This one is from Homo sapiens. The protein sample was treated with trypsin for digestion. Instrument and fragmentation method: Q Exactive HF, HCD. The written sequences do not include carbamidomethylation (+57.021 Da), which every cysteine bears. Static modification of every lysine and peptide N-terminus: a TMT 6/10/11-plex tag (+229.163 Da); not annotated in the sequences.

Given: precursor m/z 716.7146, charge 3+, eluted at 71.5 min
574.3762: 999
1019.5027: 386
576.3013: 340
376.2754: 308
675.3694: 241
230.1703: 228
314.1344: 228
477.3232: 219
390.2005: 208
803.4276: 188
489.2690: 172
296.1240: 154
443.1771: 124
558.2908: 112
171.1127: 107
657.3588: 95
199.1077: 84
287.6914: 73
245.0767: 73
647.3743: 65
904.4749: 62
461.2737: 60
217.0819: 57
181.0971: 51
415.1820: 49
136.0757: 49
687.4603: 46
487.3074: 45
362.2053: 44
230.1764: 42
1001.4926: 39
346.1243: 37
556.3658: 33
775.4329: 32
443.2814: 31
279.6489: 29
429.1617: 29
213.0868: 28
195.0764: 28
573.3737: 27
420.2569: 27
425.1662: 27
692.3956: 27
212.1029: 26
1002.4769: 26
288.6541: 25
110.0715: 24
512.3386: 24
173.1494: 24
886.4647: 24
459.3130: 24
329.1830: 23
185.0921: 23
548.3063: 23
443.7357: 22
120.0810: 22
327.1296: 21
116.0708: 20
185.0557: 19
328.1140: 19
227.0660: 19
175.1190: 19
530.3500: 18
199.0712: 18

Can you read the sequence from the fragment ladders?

Since the precursor at m/z 716.7146 has charge 3+, its neutral mass is 2147.122 Da.

y series | from C-terminus | start H2O + H+ (19.018):
y1 376.2754: +357.2576 = K(+229.16)
y2 477.3232: +101.0478 = T
y3 574.3762: +97.0530 = P
y4 687.4603: +113.0841 = L/I
From the final y ion to the whole peptide (MH+): 1460.67 = a stretch that the mass alone does not identify

b-ion series, N-terminus onward, starting at 1.007 (a proton):
b1 390.2005: +389.1932 = C(+57.02) with the terminal +229.16
b2 489.2690: +99.0685 = V
b3 576.3013: +87.0323 = S
b4 675.3694: +99.0681 = V
b5 803.4276: +128.0582 = Q
b6 904.4749: +101.0473 = T
b7 1019.5027: +115.0278 = D

From b 1019.5027, y 687.4603 and the neutral mass: 442.17 = a stretch that the mass alone does not identify

Result: CVSVQTD[gap 442.17]LPTK, incomplete where a mass is shown. Any L could be I.

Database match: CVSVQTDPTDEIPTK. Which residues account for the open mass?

442.17: PTDE, 442.170 by calculation
The peptide's calculated mass is 2147.119 Da.

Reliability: firm
Annotation: y1 at 376.28 | y2 at 477.32 | y3 at 574.38 | y3++ at 287.69 | y4 at 687.46 | b1 at 390.20 | b2 at 489.27 | b3 at 576.30 | b4 at 675.37 | b5 at 803.43 | b6 at 904.47 | b7 at 1019.50 | y2-H2O at 459.31 | y3-H2O at 556.37 | b3-H2O at 558.29 | b4-H2O at 657.36 | b6-H2O at 886.46 | b7-H2O at 1001.49 | b7-NH3 at 1002.48 | a1 at 362.21 | a2 at 461.27 | a3 at 548.31 | a4 at 647.37 | a5 at 775.43 | int(PT-CO) at 171.11 | int(PT-H2O) at 181.10 | int(DP-CO) at 185.09 | int(TD-H2O) at 199.07 | int(PT) at 199.11 | int(DP) at 213.09 | int(TD) at 217.08 | int(DE-H2O) at 227.07 | int(DE) at 245.08 | int(TDP-H2O) at 296.12 | int(TDP) at 314.13 | int(TDE-H2O) at 328.11 | int(VQT) at 329.18 | int(TDE) at 346.12 | int(TDPT) at 415.18 | int(DPTD) at 429.16 | int(PTDE) at 443.18 | intact tag at 230.17